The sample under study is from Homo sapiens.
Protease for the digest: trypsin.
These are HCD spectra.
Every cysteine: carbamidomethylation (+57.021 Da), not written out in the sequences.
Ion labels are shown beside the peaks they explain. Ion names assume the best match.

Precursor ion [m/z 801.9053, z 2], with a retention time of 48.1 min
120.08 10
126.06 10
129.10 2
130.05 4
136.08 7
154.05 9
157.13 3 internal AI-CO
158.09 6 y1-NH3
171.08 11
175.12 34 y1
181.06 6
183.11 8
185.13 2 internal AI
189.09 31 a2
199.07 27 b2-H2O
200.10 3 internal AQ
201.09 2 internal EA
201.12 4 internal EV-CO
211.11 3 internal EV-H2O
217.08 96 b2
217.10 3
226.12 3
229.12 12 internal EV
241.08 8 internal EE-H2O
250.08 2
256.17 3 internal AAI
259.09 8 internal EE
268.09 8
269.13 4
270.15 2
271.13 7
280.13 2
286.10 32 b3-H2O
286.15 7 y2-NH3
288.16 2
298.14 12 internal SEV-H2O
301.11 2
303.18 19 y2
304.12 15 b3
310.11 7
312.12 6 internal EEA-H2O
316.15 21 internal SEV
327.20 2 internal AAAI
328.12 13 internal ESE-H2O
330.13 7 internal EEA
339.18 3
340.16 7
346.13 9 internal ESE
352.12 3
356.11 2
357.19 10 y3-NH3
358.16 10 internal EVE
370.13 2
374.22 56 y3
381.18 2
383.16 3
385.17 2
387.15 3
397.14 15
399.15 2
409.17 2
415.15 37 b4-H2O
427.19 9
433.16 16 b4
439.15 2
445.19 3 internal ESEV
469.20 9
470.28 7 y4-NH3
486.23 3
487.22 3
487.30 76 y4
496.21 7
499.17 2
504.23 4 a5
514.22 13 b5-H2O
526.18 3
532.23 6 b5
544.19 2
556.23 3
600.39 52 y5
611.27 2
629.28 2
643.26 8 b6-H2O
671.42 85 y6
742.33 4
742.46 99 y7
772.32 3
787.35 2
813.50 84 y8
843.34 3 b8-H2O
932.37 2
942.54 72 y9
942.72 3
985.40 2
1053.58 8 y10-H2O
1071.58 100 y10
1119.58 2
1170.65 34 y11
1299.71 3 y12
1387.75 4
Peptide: SESEVEEAAAIIAQR, 0.99
Elemental formula: C66H111N19O27
Precursor error: +4.0 ppm
Backbone bonds with an ion: 13 of 14
Taxon: Homo sapiens
Observed mass: 1601.796 Da